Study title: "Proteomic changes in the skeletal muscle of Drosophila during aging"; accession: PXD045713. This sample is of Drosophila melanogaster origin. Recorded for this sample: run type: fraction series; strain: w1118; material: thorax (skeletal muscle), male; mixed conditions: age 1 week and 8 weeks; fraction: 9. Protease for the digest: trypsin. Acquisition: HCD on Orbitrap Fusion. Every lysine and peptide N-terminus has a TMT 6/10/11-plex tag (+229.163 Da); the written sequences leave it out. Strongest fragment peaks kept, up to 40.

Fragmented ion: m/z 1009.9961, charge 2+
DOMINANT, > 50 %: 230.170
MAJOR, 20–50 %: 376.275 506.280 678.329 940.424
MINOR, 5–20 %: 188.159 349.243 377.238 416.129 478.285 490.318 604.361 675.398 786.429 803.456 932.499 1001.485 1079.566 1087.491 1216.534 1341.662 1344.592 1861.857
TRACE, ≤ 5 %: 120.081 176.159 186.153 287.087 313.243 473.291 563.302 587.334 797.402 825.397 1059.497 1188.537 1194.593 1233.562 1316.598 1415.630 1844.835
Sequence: FEGDFDFEQANNK
Posterior probability: 0.99
Other possibilities: none in contention
Chemical formula: C85[13C]8H133N19[15N]2O29 | Error: -0.5 ppm | Intensity explained: 91% | Bond coverage: 12 of 12 | From protein: Trailer hitch, isoform H (tral, M9PF20) | Location: 407-419 | Measured neutral mass: 2017.978 Da | Residues whose order the peaks leave open: none
Matched peaks: y1 = 376.275; y2 = 490.318; y3 = 604.361; y4 = 675.398; y5 = 803.456; y6 = 932.499; y7 = 1079.566; y8 = 1194.593; y9 = 1341.662; b1 = 377.238; b2 = 506.280; b3 = 563.302; b4 = 678.329; b5 = 825.397; b6 = 940.424; b7 = 1087.491; b8 = 1216.534; b9 = 1344.592; b10 = 1415.630; y2-NH3 = 473.291; y3-NH3 = 587.334; y5-NH3 = 786.429; a1 = 349.243; a2 = 478.285; a5 = 797.402; a7 = 1059.497; a8 = 1188.537; a9 = 1316.598; parent-NH3^2 = 1001.485; imm F = 120.081; whole tag = 230.170